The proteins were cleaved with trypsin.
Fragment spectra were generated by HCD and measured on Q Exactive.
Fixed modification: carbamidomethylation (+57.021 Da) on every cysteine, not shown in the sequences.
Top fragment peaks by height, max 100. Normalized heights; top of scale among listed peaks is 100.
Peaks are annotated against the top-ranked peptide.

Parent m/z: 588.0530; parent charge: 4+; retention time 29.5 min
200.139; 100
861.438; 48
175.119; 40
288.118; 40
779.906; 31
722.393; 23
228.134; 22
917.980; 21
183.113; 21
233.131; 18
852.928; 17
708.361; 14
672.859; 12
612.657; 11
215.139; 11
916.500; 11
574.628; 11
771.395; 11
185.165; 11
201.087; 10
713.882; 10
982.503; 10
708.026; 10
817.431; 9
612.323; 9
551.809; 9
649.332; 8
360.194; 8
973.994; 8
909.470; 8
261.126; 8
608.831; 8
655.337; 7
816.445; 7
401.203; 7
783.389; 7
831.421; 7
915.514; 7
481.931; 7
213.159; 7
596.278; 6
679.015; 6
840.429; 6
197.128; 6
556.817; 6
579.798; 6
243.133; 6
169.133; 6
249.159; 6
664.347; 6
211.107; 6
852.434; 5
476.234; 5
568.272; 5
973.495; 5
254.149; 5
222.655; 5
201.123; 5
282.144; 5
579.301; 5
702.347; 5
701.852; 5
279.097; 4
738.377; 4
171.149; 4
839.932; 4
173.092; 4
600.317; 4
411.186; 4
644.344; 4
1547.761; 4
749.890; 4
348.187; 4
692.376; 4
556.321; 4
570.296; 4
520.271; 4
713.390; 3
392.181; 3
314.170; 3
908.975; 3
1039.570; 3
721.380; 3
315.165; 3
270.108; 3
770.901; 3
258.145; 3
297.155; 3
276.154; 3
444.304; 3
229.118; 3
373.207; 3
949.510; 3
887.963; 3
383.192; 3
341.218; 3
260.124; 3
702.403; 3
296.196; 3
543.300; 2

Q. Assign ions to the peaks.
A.
- y1, 175.119
- y3, 444.304
- y3++, 222.655
- y8++, 551.809
- y9++, 608.831
- y10++, 672.859
- y11++, 722.393
- y11+++, 481.931
- y12++, 779.906
- y12+++, 520.271
- y13++, 861.438
- y13+++, 574.628
- y14++, 917.980
- y14+++, 612.323
- y15++, 982.503
- y15+++, 655.337
- y16+++, 679.015
- y17+++, 708.026
- b2, 228.134
- b3, 315.165
- y4-NH3, 556.321
- y8-NH3++, 543.300
- y9-NH3++, 600.317
- y10-NH3++, 664.347
- y11-H2O++, 713.390
- y11-NH3++, 713.882
- y12-H2O++, 770.901
- y12-NH3++, 771.395
- y13-H2O++, 852.434
- y13-NH3++, 852.928
- y14-H2O++, 908.975
- y14-NH3++, 909.470
- y15-H2O++, 973.495
- y15-NH3++, 973.994
- b2-NH3, 211.107
- b3-H2O, 297.155
- a2, 200.139
- int(AE-CO), 173.092
- int(IS-H2O), 183.113
- int(AE), 201.087
- int(IS), 201.123
- int(EL-CO), 215.139
- int(EL), 243.133
- int(SAE-H2O), 270.108
- int(YD), 279.097
- int(SAE), 288.118
- int(AEL), 314.170
- int(LYD), 392.181
- int(ISAE), 401.203
- y14+++ iso1, 612.657
- y17+++ iso1, 708.361

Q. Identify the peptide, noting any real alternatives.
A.
1. NISAELYDVQNPFREELRR, almost certain

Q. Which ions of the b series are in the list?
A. b2 and b3.

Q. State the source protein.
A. N(4)-bis(aminopropyl)spermidine synthase (bpsA, B5Y8E1, Coprothermobacter proteolyticus), residues 185 to 203.

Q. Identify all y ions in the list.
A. y1, y3, y8, y9, y10, y11, y12, y13, y14, y15, y16 and y17.

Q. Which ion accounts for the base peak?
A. The identity of the m/z 200.139 peak is a2: the first 2 residues (NI), charge 1+, minus CO.